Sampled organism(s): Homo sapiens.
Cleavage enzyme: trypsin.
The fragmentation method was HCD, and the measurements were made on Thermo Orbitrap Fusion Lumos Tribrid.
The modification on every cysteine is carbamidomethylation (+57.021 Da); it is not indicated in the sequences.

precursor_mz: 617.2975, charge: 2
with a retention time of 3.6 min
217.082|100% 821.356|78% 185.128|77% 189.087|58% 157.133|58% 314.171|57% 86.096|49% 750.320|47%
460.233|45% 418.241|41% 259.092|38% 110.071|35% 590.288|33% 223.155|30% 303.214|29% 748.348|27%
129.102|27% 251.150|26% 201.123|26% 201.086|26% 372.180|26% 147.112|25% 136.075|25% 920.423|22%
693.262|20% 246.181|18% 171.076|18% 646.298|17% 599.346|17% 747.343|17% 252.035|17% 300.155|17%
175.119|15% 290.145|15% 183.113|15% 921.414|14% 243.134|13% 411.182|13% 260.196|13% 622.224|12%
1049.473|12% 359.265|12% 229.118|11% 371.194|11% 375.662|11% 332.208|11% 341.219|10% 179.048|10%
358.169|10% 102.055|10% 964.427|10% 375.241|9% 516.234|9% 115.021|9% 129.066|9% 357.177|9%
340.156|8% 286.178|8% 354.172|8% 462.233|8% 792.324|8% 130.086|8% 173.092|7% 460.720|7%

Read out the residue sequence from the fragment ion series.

The precursor at m/z 617.2975 with charge 2+ has a neutral mass of 1232.580 Da.

y ladder, read from the C-terminal end, beginning with water plus a proton (19.018):
y1 147.112: +128.094 = K
y2 303.214: +156.102 = R
y3 418.241: +115.027 = D
y5 590.288: +172.047 = tentatively D + G, order unknown
y6 750.320: +160.032 = C(+57.02)
y7 821.356: +71.036 = A
y8 920.423: +99.067 = V
y9 1049.473: +129.050 = E
Going from the last y ion to the whole peptide (MH+): 184.11 = tentatively A + L/I, order unknown

The b ladder begins at 1.007 (a proton) and is read from the N-terminus:
b2 185.128: +184.121 = tentatively A + L/I, order unknown
b3 314.171: +129.043 = E

Together the steps give (184.121 Da)EVAC(172.047 Da)DRK, with each open stretch written as its mass.

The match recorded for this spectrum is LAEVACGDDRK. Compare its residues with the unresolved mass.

LA weighs 184.121, for the gap of 184.121.
GD weighs 172.048, for the gap of 172.047.
Calculated mass 1232.582 Da; observed 1232.580 Da.

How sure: very high, 99%
Fragment ions: 86.10 immonium L/I, 102.06 immonium E, 129.10 y1-18, 130.09 y1-17, 147.11 y1, 157.13 a2, 185.13 b2, 286.18 a3, 300.16 internal AEV, 303.21 y2, 314.17 b3, 371.19 internal AEVA, 375.66 y6(2+), 411.18 y7(2+), 418.24 y3, 460.72 y8(2+), 590.29 y5, 750.32 y6, 821.36 y7, 920.42 y8, 1049.47 y9